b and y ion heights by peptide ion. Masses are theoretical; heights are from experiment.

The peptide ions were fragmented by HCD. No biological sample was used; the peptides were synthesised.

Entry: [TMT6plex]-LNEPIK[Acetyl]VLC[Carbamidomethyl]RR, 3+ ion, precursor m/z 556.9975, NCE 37
(166.114,2) "y2++"
(175.119,32) "y1+"
(246.129,1) "y3++"
(302.671,3) "y4++"
(331.220,2) "y2+"
(343.254,12) "b1+"
(352.205,5) "y5++"
(437.258,6) "y6++"
(457.297,22) "b2+"
(483.795,6) "b6++"
(491.251,4) "y3+"
(533.329,2) "b7++"
(542.326,73) "y8++"
(586.340,100) "b3+"
(604.335,6) "y4+"
(606.848,3) "y9++"
(663.869,16) "y10++"
(683.393,8) "b4+"
(703.403,4) "y5+"
(747.937,14) "b10++"
(796.477,22) "b5+"
(873.509,3) "y6+"
(966.582,8) "b6+"
(1065.651,3) "b7+"
(1083.646,1) "y8+"

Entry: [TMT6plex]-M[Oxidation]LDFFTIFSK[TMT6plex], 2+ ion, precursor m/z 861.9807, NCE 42
(376.276,78) "y1+"
(377.206,31) "b1+"
(463.308,93) "y2+"
(490.290,4) "b2+"
(605.317,19) "b3+"
(610.376,100) "y3+"
(723.460,46) "y4+"
(752.385,7) "b4+"
(824.508,35) "y5+"
(899.453,4) "b5+"
(971.576,19) "y6+"
(1000.501,3) "b6+"
(1118.645,21) "y7+"
(1233.672,8) "y8+"
(1346.756,6) "y9+"

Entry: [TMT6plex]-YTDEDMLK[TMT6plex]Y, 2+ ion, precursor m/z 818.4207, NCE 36
(393.234,27) "b1+"
(494.281,11) "b2+"
(539.339,35) "y2+"
(609.308,58) "b3+"
(652.423,17) "y3+"
(727.884,24) "b8++"
(738.351,14) "b4+"
(783.464,42) "y4+"
(853.378,100) "b5+"
(898.491,13) "y5+"
(984.418,45) "b6+"
(1027.533,24) "y6+"
(1097.502,31) "b7+"
(1142.560,10) "y7+"
(1243.608,24) "y8+"

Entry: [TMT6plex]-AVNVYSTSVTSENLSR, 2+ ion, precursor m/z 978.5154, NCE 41
(175.119,33) "y1+"
(262.151,9) "y2+"
(301.207,100) "b1+"
(375.235,6) "y3+"
(400.276,48) "b2+"
(489.278,25) "y4+"
(514.319,93) "b3+"
(613.387,46) "b4+"
(618.321,5) "y5+"
(705.353,7) "y6+"
(776.450,19) "b5+"
(806.400,7) "y7+"
(863.482,10) "b6+"
(905.469,4) "y8+"
(992.501,8) "y9+"
(1051.562,6) "b8+"
(1093.548,6) "y10+"
(1180.580,10) "y11+"
(1343.644,11) "y12+"
(1442.712,4) "y13+"
(1556.755,5) "y14+"
(1655.823,2) "y15+"

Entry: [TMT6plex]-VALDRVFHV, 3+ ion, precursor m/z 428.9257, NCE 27
(118.086,8) "y1+"
(255.145,5) "y2+"
(329.195,9) "y5++"
(329.239,2) "b1+"
(392.748,8) "b5++"
(400.276,6) "b2+"
(402.214,2) "y3+"
(442.282,8) "b6++"
(478.769,1) "y8++"
(513.360,2) "b3+"
(515.816,100) "b7++"
(584.345,73) "b8++"
(628.387,6) "b4+"

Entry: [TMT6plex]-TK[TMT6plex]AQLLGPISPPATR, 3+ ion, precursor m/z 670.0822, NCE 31
(175.119,13) "y1+"
(271.158,3) "y5++"
(276.167,1) "y2+"
(331.218,3) "b1+"
(344.742,4) "b2++"
(380.260,6) "b3++"
(419.743,11) "y8++"
(444.289,44) "b4++"
(448.253,2) "y9++"
(500.831,80) "b5++"
(541.309,28) "y5+"
(557.373,100) "b6++"
(585.884,76) "b7++"
(625.367,2) "y12++"
(628.341,30) "y6+"
(634.411,9) "b8++"
(660.885,2) "y13++"
(690.953,22) "b9++"
(734.469,34) "b10++"
(741.425,7) "y7+"
(759.513,2) "b3+"
(782.995,1) "b11++"
(838.478,38) "y8+"
(867.040,3) "b13++"
(887.571,4) "b4+"
(895.500,78) "y9+"
(917.564,7) "b14++"
(1000.656,7) "b5+"
(1008.584,28) "y10+"
(1113.740,9) "b6+"
(1121.668,9) "y11+"
(1170.761,11) "b7+"
(1249.726,3) "y12+"
(1320.763,2) "y13+"
(1380.898,1) "b9+"
(1467.930,3) "b10+"

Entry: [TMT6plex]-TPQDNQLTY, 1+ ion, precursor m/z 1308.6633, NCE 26
(331.218,27) "b1+"
(556.329,12) "b3+"
(671.356,95) "b4+"
(753.341,1) "y6+"
(785.399,20) "b5+"
(881.400,1) "y7+"
(913.458,50) "b6+"
(978.453,100) "y8+"
(1026.542,73) "b7+"
(1127.589,55) "b8+"